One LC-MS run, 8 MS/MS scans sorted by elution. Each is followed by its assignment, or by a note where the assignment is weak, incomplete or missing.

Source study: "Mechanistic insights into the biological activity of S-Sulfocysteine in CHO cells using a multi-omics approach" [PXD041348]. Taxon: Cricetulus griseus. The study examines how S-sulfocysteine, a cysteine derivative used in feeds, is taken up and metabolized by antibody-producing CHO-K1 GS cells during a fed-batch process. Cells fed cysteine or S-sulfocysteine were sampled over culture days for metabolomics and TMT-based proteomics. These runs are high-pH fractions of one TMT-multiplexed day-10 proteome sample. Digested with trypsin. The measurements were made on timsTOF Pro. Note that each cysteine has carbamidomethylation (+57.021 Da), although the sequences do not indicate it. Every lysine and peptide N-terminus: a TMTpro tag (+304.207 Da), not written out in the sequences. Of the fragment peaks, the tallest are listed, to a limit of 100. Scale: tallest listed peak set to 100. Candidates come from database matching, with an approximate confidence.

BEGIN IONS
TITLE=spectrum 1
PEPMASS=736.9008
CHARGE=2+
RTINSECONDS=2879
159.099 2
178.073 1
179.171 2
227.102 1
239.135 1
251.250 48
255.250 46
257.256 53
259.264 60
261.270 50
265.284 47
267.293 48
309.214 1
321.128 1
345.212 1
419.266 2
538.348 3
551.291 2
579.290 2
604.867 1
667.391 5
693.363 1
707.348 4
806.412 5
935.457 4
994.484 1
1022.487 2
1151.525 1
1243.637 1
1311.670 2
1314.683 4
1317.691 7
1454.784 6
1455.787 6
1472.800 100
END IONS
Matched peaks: y2+ = 538.348, a2+ = 551.291, b2+ = 579.290, y3+ = 667.391, b3+ = 707.348, b4+ = 806.412, b5+ = 935.457, b6+ = 1022.487, precursor+ = 1472.800
Interpretation: NCQVESK
Confidence: fairly high, 90%
Next best: -
Calculated monoisotopic mass: 1471.7950 Da

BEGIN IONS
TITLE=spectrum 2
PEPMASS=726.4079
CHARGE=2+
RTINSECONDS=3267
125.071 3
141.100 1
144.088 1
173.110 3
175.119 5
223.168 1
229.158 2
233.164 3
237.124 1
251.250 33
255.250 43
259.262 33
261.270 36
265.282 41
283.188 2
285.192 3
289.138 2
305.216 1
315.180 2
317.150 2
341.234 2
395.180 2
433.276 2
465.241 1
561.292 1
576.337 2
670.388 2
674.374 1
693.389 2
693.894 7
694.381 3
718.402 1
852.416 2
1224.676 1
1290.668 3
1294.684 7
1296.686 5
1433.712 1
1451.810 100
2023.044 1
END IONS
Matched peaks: y1+ = 175.119, tag ion = 305.216, b2+ = 433.276, y7-NH3+ = 670.388, precursor+ = 1451.810
Interpretation: GASGSTAVAATVR
Confidence: low, 60%
Next best: -

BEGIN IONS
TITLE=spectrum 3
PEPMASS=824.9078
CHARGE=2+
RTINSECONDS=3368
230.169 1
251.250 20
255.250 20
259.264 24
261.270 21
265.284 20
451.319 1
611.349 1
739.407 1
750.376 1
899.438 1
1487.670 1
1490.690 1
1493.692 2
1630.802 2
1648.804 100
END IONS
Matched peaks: y1+ = 451.319, y2+ = 611.349, y4+ = 739.407, b4+ = 750.376, y5+ = 899.438, precursor+ = 1648.804
Interpretation: GVCECGACK
Confidence: fairly high, 90%
Next best: -
Calculated monoisotopic mass: 1647.8028 Da | Source protein: Integrin beta (Itgb1, G3HZ55) | Residues: 611-619

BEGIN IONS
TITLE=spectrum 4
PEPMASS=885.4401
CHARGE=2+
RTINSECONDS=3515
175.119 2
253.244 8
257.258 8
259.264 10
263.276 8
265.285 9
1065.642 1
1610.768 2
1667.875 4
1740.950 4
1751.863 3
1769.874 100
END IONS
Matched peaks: y1+ = 175.119, precursor+ = 1769.874
Interpretation: IDSTANSSCQINR
Confidence: low, 60%
Next best: -

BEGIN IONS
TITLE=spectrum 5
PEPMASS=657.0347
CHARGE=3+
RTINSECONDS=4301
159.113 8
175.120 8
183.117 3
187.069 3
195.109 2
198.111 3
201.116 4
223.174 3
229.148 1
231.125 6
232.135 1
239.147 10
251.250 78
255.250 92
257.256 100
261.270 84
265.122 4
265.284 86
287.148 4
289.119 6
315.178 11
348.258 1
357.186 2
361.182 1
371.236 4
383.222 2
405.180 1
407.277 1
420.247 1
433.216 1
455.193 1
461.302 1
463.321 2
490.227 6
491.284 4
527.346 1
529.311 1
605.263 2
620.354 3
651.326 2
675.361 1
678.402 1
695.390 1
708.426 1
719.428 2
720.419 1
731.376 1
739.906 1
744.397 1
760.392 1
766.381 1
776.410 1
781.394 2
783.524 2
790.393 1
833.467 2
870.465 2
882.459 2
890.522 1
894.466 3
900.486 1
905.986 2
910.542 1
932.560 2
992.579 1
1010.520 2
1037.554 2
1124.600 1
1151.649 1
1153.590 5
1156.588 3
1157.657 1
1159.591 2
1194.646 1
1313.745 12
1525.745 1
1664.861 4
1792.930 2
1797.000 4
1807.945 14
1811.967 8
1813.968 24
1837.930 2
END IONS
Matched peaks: y1+ = 175.120, y3+ = 361.182, a2+ = 463.321, y4+ = 490.227, y5+ = 605.263, b3+ = 620.354, y9++ = 675.361, b4+ = 719.428, y10-NH3++ = 731.376, y10++ = 739.906, b5+ = 833.467, y6+ = 1037.554
Interpretation: SVEVNVKDEEGR
Confidence: fairly high, 90%
Next best: -
Calculated monoisotopic mass: 1968.0773 Da | Source protein: Acyl-CoA-binding domain-containing protein 6 (Acbd6, G3H7I4) | Residues: 182-193

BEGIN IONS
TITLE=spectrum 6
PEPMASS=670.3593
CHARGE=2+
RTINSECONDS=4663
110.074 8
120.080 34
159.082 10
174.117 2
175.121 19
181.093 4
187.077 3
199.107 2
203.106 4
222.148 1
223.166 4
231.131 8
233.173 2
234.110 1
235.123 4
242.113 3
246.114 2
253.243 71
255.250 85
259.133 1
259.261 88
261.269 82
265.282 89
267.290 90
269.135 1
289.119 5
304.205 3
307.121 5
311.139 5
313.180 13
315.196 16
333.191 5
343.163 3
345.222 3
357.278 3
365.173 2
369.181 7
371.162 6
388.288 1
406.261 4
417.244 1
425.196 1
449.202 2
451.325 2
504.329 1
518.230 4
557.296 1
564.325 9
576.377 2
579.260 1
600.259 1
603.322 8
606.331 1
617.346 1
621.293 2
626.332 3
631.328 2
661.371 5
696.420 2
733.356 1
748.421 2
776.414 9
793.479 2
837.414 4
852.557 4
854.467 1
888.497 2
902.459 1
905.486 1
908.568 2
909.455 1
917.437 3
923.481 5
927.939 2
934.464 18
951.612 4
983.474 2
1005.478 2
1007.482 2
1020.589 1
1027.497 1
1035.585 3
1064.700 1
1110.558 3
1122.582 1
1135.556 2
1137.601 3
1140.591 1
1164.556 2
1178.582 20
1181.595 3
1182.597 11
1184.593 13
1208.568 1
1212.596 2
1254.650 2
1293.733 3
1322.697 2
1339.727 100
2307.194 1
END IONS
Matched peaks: F immonium = 120.080, y1+ = 175.121, b1+ = 406.261, y3+ = 417.244, y4+ = 564.325, y6-NH3+ = 733.356, a5+ = 748.421, b5+ = 776.414, y7+ = 837.414, b6-H2O+ = 905.486, y8-NH3+ = 917.437, b6+ = 923.481, y8+ = 934.464, precursor+ = 1339.727
Interpretation: TPSGEFLER
Confidence: fairly high, 90%
Next best: -
Calculated monoisotopic mass: 1338.7104 Da

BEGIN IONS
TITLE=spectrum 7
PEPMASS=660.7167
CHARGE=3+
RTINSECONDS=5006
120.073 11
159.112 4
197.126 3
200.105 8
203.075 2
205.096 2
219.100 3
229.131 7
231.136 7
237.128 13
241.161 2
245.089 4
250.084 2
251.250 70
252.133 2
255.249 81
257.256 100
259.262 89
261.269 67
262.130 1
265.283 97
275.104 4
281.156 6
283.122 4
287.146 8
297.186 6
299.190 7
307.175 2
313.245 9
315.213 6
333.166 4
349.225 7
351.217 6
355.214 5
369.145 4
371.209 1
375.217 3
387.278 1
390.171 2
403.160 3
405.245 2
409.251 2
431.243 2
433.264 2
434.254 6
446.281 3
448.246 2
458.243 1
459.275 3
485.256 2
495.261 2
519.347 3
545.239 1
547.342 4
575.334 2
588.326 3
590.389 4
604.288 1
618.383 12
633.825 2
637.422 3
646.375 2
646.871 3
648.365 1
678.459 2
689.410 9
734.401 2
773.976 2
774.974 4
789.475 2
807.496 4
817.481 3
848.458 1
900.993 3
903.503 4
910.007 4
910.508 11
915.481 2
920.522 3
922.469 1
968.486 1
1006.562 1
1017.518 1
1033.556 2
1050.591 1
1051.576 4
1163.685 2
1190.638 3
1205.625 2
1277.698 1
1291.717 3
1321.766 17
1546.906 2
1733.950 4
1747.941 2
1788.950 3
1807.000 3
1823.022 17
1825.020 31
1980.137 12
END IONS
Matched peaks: b1+ = 434.254, a2+ = 519.347, b2+ = 547.342, a3+ = 590.389, b3+ = 618.383, y8++ = 646.375, y3+ = 678.459, b4+ = 689.410, y4-H2O+ = 789.475, y4+ = 807.496, b5+ = 817.481, b11++ = 903.503, y6-NH3+ = 1033.556, y6+ = 1050.591, y7+ = 1163.685, y8+ = 1291.717, y11+ = 1546.906, precursor+ = 1980.137
Interpretation: ELAAQLNEEAKR
Confidence: fairly high, 90%
Next best: -
Calculated monoisotopic mass: 1979.1297 Da

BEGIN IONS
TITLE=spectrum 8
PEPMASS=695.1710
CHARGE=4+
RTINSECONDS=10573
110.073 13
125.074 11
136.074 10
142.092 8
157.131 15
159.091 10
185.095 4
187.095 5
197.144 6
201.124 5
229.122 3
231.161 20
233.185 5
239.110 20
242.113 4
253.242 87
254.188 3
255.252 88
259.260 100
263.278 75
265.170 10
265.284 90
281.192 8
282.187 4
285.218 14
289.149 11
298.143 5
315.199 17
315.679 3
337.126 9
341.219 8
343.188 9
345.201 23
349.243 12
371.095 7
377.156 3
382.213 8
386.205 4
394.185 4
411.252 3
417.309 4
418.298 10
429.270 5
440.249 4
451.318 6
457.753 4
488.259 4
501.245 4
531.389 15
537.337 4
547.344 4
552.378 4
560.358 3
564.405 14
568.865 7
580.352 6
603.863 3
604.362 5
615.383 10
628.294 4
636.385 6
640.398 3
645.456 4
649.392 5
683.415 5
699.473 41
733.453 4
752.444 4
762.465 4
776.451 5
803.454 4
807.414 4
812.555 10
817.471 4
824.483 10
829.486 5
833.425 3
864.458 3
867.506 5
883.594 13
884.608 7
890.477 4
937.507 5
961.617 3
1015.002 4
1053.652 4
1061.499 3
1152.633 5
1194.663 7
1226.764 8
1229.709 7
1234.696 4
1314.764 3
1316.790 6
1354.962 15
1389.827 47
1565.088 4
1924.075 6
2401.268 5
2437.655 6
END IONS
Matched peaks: b1+ = 418.298, y1+ = 451.318, b2+ = 531.389, y2+ = 564.405, b4+ = 699.473, b5+ = 812.555, y4+ = 824.483, b6+ = 883.594, b8-H2O+ = 1053.652
Interpretation: IIPAIATSTAAVSGLVALEMIK
Confidence: fairly high, 90%
Next best: -
Calculated monoisotopic mass: 2776.6633 Da